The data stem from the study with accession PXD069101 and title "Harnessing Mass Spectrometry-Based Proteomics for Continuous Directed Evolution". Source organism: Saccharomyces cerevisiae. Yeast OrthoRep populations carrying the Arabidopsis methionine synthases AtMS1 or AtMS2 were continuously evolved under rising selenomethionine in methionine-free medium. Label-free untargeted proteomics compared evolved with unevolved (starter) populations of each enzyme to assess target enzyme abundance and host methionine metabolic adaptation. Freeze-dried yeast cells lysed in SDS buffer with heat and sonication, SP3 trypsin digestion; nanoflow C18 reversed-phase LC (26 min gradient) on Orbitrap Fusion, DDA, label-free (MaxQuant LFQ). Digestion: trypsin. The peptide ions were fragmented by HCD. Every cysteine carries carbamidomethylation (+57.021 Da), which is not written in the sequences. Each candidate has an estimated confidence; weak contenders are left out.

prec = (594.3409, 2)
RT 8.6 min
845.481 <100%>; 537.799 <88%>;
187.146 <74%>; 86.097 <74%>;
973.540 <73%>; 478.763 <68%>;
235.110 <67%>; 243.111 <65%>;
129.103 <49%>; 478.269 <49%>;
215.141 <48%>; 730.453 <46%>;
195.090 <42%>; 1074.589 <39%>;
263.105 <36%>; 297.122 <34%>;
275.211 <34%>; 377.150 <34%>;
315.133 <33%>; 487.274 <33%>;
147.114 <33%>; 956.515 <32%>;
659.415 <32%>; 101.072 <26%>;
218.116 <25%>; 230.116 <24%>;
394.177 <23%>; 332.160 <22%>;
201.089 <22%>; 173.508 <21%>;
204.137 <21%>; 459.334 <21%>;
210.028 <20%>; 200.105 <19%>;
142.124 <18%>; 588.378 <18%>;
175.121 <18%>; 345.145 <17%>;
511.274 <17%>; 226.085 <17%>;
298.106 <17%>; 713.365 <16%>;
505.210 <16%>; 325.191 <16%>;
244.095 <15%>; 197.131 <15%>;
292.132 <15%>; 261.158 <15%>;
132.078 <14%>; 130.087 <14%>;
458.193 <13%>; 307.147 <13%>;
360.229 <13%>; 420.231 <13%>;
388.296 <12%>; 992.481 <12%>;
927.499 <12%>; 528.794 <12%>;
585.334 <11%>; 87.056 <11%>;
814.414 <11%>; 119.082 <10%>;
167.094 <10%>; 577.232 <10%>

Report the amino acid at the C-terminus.
K (lysine).

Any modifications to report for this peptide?
No modification to report.

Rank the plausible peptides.
ITQDAAEAIKK
Conf.: 99%

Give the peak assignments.
86.097 is immonium L/I, 101.072 is immonium Q, 129.103 is y1-H2O, 130.087 is y1-NH3, 147.114 is y1, 187.146 is a2, 197.131 is b2-H2O, 201.089 is int AE, 215.141 is b2, 230.116 is int TQ, 244.095 is int QD, 275.211 is y2, 315.133 is int QDA, 325.191 is b3-H2O, 345.145 is int TQD, 388.296 is y3, 459.334 is y4, 478.269 is y9-H2O++, 478.763 is y9-NH3++, 487.274 is y9++, 528.794 is y10-H2O++, 537.799 is y10++, 585.334 is prec-H2O++, 588.378 is y5, 659.415 is y6, 730.453 is y7, 845.481 is y8, 956.515 is y9-NH3, 973.540 is y9, 1074.589 is y10

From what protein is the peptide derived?
Isocitrate dehydrogenase [NADP], mitochondrial (IDP1, P21954), residues 72 to 82.